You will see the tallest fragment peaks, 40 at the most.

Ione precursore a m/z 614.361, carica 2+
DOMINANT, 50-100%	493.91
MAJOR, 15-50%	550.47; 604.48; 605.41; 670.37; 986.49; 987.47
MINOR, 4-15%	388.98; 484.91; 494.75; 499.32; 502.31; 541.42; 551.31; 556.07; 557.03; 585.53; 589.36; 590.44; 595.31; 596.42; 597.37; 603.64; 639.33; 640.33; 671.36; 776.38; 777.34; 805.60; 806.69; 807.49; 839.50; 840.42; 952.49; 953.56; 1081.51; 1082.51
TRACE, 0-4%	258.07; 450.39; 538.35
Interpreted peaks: y4 = 502.31, y5 = 639.33, y6 = 776.38, y8 = 986.49, y8++ = 493.91, y9++ = 550.47, b6 = 589.36, b8 = 839.50, b9 = 952.49, b10 = 1081.51, y2-H2O = 258.07, y8-H2O++ = 484.91, y6++ or y3 = 388.98, b10++ or y9-H2O++ = 541.42, parent-H2O++ = 605.41, y5 iso1 = 640.33, y6 iso1 = 777.34, b9 iso1 = 953.56, y8 iso1 = 987.47
Peptide: GALPLHHLIEK (prob. 50%); or GALPLHHLLEK (prob. 50%)
Mass alone cannot separate the I and L versions.

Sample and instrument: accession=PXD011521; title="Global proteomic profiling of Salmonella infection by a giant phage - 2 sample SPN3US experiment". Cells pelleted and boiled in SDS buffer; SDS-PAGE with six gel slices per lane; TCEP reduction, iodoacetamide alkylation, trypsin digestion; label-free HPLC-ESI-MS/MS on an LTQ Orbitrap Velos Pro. The sample was digested using trypsin. Acquisition instrument: LTQ Orbitrap Velos. Fragment tolerance: 0.5 m/z.